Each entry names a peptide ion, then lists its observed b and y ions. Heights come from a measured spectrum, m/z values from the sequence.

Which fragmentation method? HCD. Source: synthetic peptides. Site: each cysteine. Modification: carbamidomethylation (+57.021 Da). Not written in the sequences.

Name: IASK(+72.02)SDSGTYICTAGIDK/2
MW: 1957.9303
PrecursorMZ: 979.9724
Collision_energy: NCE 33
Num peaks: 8
147.113 541 y1
185.128 372 b2
262.140 428 y2
272.160 196 b3
432.245 553 y4
503.282 574 y5
604.330 446 y6
792.864 999 b15(2+)

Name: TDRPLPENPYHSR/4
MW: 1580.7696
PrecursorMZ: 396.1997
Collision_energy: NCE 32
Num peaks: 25
175.119 429 y1
187.095 183 b3(2+)
200.109 212 y3(2+)
217.082 106 b2
235.622 46 b4(2+)
262.151 177 y2
292.164 142 b5(2+)
330.167 564 y5(2+)
333.826 551 y8(3+)
340.690 33 b6(2+)
373.183 585 b3
387.188 754 y6(2+)
399.210 499 y3
451.709 78 y7(2+)
455.906 70 y11(3+)
470.236 341 b4
500.236 999 y8(2+)
562.273 230 y4
583.320 444 b5
592.291 23 b10(2+)
659.326 899 y5
680.373 17 b6
773.369 379 y6
902.411 143 y7
999.464 8 y8

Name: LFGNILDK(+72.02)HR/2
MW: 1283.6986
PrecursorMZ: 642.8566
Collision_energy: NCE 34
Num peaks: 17
175.119 475 y1
261.160 210 b2
312.178 107 y2
318.181 63 b3
370.706 54 y5(2+)
432.224 117 b4
484.270 29 y7(2+)
512.294 361 y3
512.780 71 y8(2+)
545.308 31 b5
586.315 80 y9(2+)
627.321 446 y4
740.405 869 y5
853.489 230 y6
967.532 135 y7
1024.553 999 y8
1171.622 124 y9

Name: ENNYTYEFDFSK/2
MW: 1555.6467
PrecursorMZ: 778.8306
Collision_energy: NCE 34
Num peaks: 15
147.113 390 y1
234.145 640 y2
244.093 610 b2
358.136 258 b3
381.213 607 y3
496.240 493 y4
643.309 676 y5
657.288 138 y10(2+)
714.309 209 y11(2+)
772.351 602 y6
785.310 88 b6
935.415 862 y7
1036.462 999 y8
1199.526 253 y9
1313.568 139 y10

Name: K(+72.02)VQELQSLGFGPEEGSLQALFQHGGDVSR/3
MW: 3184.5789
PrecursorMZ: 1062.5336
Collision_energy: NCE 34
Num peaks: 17
175.119 999 y1
300.192 376 b2
361.219 563 y3
428.250 408 b3
533.268 276 y5
557.293 463 b4
590.289 770 y6
670.377 223 b5
727.348 696 y7
855.407 382 y8
992.480 329 y19(2+)
1002.475 904 y9
1115.559 692 y10
1186.596 840 y11
1194.583 216 y23(2+)
1314.655 425 y12
1571.792 437 y15

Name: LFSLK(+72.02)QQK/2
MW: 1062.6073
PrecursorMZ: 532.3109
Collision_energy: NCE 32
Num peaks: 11
147.113 176 y1
261.160 253 b2
275.171 149 y2
348.192 77 b3
358.719 13 y5(2+)
402.235 50 y6(2+)
403.230 68 y3
603.346 259 y4
716.430 128 y5
803.462 999 y6
950.531 229 y7

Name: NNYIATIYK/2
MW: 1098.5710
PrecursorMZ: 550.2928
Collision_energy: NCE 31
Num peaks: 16
147.113 373 y1
229.093 967 b2
298.176 5 y5(2+)
310.176 731 y2
354.718 10 y6(2+)
392.156 379 b3
423.260 238 y3
493.271 5 y8(2+)
505.241 28 b4
524.308 275 y4
576.278 2 b5
595.345 999 y5
708.429 822 y6
871.492 398 y7
953.473 4 b8
985.535 48 y8

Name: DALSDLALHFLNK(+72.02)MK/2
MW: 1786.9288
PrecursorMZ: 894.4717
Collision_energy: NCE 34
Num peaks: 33
147.113 286 y1
187.071 900 b2
278.153 310 y2
300.155 782 b3
387.187 431 b4
478.269 282 y3
495.265 186 y7(2+)
502.214 361 b5
551.807 44 y8(2+)
592.312 511 y4
615.298 197 b6
643.868 90 y10(2+)
686.336 289 b7
701.382 34 y11(2+)
705.396 539 y5
744.898 91 y12(2+)
755.899 27 b13(2+)
799.420 118 b8
801.440 49 y13(2+)
852.465 760 y6
936.479 203 b9
989.524 999 y7
1083.547 153 b10
1102.608 451 y8
1173.645 466 y9
1196.631 127 b11
1286.729 145 y10
1310.674 171 b12
1401.756 156 y11
1488.788 298 y12
1510.790 59 b13
1601.872 32 y13
1641.830 26 b14

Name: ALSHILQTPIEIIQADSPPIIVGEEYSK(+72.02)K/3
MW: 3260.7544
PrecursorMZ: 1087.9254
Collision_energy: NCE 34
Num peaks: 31
147.113 309 y1
185.128 84 b2
347.229 200 y2
409.219 220 b4
428.208 110 y6(2+)
434.261 306 y3
481.277 150 b9(2+)
522.303 464 b5
537.819 147 b10(2+)
597.324 219 y4
602.340 494 b11(2+)
635.388 306 b6
658.882 103 b12(2+)
667.864 91 y11(2+)
716.390 999 y12(2+)
726.367 158 y5
763.446 383 b7
864.494 906 b8
912.431 840 y7
1011.499 574 y8
1074.631 175 b10
1124.583 389 y9
1203.673 772 b11
1237.667 93 y10
1316.757 339 b12
1334.720 598 y11
1429.841 227 b13
1431.773 927 y12
1518.805 280 y13
1633.832 220 y14
1704.869 111 y15

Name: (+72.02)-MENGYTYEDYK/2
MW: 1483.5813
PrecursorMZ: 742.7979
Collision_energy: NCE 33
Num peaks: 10
147.113 307 y1
310.176 868 y2
425.203 417 y3
554.246 481 y4
717.309 611 y5
818.357 999 y6
981.420 279 y7
1038.442 745 y8
1152.484 366 y9
1281.527 652 y10

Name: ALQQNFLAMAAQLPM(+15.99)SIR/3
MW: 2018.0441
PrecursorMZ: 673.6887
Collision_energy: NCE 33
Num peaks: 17
175.119 465 y1
185.128 84 b2
288.203 259 y2
310.165 309 y5(2+)
313.187 47 b3
375.235 120 y3
555.289 42 b5
619.323 999 y5
702.357 163 b6
732.407 230 y6
815.441 71 b7
860.466 230 y7
886.478 307 b8
931.503 153 y8
1002.540 83 y9
1017.519 54 b9
1088.556 51 b10

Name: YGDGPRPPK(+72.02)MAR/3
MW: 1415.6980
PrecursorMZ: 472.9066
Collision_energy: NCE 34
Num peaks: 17
175.119 149 y1
221.092 71 b2
246.156 20 y2
289.160 27 y4(2+)
336.119 19 b3
337.686 10 y5(2+)
372.177 14 b7(2+)
377.197 24 y3
386.213 76 y6(2+)
464.263 22 y7(2+)
512.790 147 y8(2+)
541.300 999 y9(2+)
577.313 13 y4
598.814 174 y10(2+)
627.325 686 y11(2+)
674.365 62 y5
771.418 255 y6

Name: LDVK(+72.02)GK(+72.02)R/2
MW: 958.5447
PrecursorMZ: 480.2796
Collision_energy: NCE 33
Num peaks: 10
175.119 631 y1
229.118 368 b2
316.690 125 y4(2+)
328.187 42 b3
366.224 195 y5(2+)
375.235 51 y2
432.257 915 y3
632.373 999 y4
731.441 741 y5
846.468 797 y6